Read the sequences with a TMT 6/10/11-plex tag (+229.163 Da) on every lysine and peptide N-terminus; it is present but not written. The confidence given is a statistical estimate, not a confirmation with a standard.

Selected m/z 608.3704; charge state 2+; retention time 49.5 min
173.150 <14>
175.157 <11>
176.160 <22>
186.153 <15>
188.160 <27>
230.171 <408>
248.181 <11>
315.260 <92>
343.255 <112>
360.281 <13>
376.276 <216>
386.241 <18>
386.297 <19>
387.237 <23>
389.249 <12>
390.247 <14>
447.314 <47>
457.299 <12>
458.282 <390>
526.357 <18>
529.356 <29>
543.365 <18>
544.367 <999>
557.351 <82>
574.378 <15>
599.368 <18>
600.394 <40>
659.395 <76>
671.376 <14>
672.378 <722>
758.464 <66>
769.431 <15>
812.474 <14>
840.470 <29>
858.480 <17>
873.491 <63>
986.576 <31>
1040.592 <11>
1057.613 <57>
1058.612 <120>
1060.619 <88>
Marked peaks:
230.171  tag ion
315.260  a1
343.255  b1
376.276  y1
447.314  y2
458.282  b2
526.357  y3-H2O
529.356  a3
544.367  y3
557.351  b3
599.368  parent-H2O(2+)
659.395  y4
672.378  b4
758.464  y5
769.431  b5
812.474  a6
840.470  b6
873.491  y6
Candidates, best first:
  LDVDPAK [0.99]
Formula: C49[13C]8H96N10[15N]2O16
Calculated mass: 1214.7276 Da
Matched intensity: 85%
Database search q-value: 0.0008
Organism: Drosophila melanogaster
Precursor neutral mass: 1214.726 Da

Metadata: Sample source (organism): Drosophila melanogaster. The sample: run type: fraction series; strain: w1118; material: thorax (skeletal muscle), male; mixed conditions: age 1 week and 8 weeks; fraction: 14. Proteins were digested with trypsin. Setup: Orbitrap Fusion, HCD.